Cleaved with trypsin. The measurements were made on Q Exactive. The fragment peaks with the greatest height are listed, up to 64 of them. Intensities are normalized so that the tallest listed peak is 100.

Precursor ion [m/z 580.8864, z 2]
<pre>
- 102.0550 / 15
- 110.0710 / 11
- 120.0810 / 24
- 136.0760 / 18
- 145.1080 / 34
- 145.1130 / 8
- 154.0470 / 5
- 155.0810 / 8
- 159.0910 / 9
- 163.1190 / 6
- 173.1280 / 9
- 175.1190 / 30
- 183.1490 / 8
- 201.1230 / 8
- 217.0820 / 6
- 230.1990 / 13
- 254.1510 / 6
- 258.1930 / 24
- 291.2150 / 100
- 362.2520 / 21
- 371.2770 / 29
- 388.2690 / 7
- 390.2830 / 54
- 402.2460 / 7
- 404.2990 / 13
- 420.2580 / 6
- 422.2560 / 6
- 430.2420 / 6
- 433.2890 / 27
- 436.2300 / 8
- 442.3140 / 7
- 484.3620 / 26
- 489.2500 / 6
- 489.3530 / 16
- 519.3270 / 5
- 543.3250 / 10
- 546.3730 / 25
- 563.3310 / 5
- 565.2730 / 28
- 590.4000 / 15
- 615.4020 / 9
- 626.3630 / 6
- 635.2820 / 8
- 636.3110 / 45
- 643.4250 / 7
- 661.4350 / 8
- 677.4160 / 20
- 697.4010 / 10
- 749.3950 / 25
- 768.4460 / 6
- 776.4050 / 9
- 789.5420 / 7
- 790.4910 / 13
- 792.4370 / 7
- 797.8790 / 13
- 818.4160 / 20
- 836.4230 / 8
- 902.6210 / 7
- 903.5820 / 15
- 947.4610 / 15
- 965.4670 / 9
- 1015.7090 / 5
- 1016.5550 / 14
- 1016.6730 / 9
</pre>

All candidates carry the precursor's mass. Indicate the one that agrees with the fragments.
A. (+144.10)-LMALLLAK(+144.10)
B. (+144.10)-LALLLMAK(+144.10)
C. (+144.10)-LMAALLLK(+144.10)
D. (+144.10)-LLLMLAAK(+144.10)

Chosen: D ((+144.10)-LLLMLAAK(+144.10)). Number of matched b and y ions: 4 for A, 5 for B, 4 for C and 11 for D.

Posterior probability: 99%
Annotated peaks: 145.1080 (intact tag), 230.1990 (a(1)), 258.1930 (b(1)), 291.2150 (y(1)), 362.2520 (y(2)), 371.2770 (b(2)), 433.2890 (y(3)), 484.3620 (b(3)), 546.3730 (y(4)), 615.4020 (b(4)), 677.4160 (y(5)), 790.4910 (y(6)), 903.5820 (y(7))